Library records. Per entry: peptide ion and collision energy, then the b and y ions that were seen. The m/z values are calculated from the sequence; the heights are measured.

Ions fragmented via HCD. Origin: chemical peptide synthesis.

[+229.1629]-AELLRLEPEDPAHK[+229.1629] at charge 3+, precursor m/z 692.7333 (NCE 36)
<pre>
257.171: 6% (y2++)
292.690: 1% (y3++)
301.207: 2% (b1)
341.216: 6% (y4++)
376.276: 19% (y1)
398.729: 1% (y5++)
406.763: 6% (b5++)
430.250: 3% (b2)
463.305: 2% (b6++)
511.777: 4% (y7++)
513.335: 14% (y2)
527.827: 17% (b7++)
543.334: 4% (b3)
584.372: 4% (y3)
640.874: 6% (b9++)
656.418: 3% (b4)
681.424: 63% (y4)
698.388: 100% (b10++)
746.914: 2% (b11++)
782.433: 4% (b12++)
812.519: 1% (b5)
823.975: 2% (y12++)
850.962: 3% (b13++)
888.496: 2% (y13++)
1022.547: 10% (y7)
1054.646: 3% (b7)
1264.673: 1% (y9)
1280.741: 1% (b9)
1395.768: 12% (b10)
1563.858: 2% (b12)
</pre>

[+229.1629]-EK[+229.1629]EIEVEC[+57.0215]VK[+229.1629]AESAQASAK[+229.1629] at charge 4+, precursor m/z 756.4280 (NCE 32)
<pre>
267.676: 3% (y3++)
303.195: 1% (y4++)
358.739: 5% (b2++)
359.213: 7% (b1)
367.224: 3% (y5++)
376.276: 41% (y1)
423.260: 44% (b3++)
447.313: 35% (y2)
479.802: 33% (b4++)
534.345: 77% (y3)
544.324: 71% (b5++)
593.858: 34% (b6++)
605.382: 72% (y4)
644.707: 27% (b10+++)
658.379: 40% (b7++)
668.387: 25% (b11+++)
711.401: 75% (b12+++)
724.927: 36% (y10++)
733.441: 32% (y5)
738.394: 25% (b8++)
740.411: 46% (b13+++)
764.090: 39% (b14+++)
774.461: 12% (y11++)
787.929: 14% (b9++)
804.478: 19% (y6)
806.777: 100% (b15+++)
830.456: 60% (b16+++)
845.513: 4% (b3)
854.477: 32% (y12++)
859.466: 16% (b17+++)
883.145: 5% (b18+++)
888.833: 9% (y18+++)
891.510: 27% (y7)
918.998: 26% (y13++)
958.597: 2% (b4)
966.558: 7% (b10++)
968.532: 23% (y14++)
1002.076: 3% (b11++)
1020.552: 12% (y8)
1033.054: 21% (y15++)
1066.597: 8% (b12++)
1087.640: 6% (b5)
1089.596: 10% (y16++)
1091.589: 11% (y9)
1110.113: 8% (b13++)
1145.632: 12% (b14++)
1154.117: 3% (y17++)
1186.708: 2% (b6)
1209.661: 8% (b15++)
1245.180: 3% (b16++)
1288.696: 2% (b17++)
1315.751: 3% (b7)
1574.850: 2% (b9)
</pre>

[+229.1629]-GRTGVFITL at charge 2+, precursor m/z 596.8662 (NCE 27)
<pre>
132.102: 3% (y1)
233.150: 42% (y2)
346.234: 4% (y3)
350.719: 4% (b5++)
424.253: 13% (b6++)
443.293: 3% (b2)
480.795: 68% (b7++)
493.302: 2% (y4)
531.319: 100% (b8++)
700.430: 4% (b5)
847.499: 4% (b6)
960.583: 15% (b7)
</pre>

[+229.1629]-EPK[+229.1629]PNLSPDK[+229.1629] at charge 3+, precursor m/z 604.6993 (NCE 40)
<pre>
246.155: 2% (y2++)
294.681: 4% (y3++)
359.213: 77% (b1)
376.276: 100% (y1)
407.265: 22% (b3++)
455.792: 2% (b4++)
456.266: 3% (b2)
491.303: 12% (y2)
500.287: 4% (y7++)
512.813: 42% (b5++)
569.355: 17% (b6++)
588.355: 85% (y3)
612.871: 23% (b7++)
675.387: 44% (y4)
678.916: 7% (y8++)
718.911: 15% (b9++)
727.443: 53% (y9++)
788.472: 14% (y5)
813.523: 8% (b3)
902.514: 6% (y6)
999.567: 59% (y7)
1024.619: 8% (b5)
1137.703: 2% (b6)
1224.735: 6% (b7)
</pre>

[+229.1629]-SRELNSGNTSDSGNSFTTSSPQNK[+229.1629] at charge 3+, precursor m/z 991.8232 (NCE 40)
<pre>
309.692: 3% (y3++)
317.202: 4% (b1)
358.219: 10% (y4++)
376.276: 34% (y1)
490.319: 43% (y2)
495.775: 4% (y7++)
544.288: 8% (b8++)
594.812: 6% (b9++)
602.346: 9% (b3)
618.377: 15% (y3)
638.328: 5% (b10++)
695.842: 50% (b11++)
715.430: 100% (y4)
739.358: 7% (b12++)
767.868: 10% (b13++)
802.462: 22% (y5)
824.890: 23% (b14++)
829.473: 7% (b5)
868.406: 12% (b15++)
889.494: 27% (y6)
973.526: 5% (b7)
990.542: 17% (y7)
992.464: 28% (b17++)
1087.569: 10% (b8)
1091.589: 16% (y8)
1238.658: 6% (y9)
1390.676: 15% (b11)
</pre>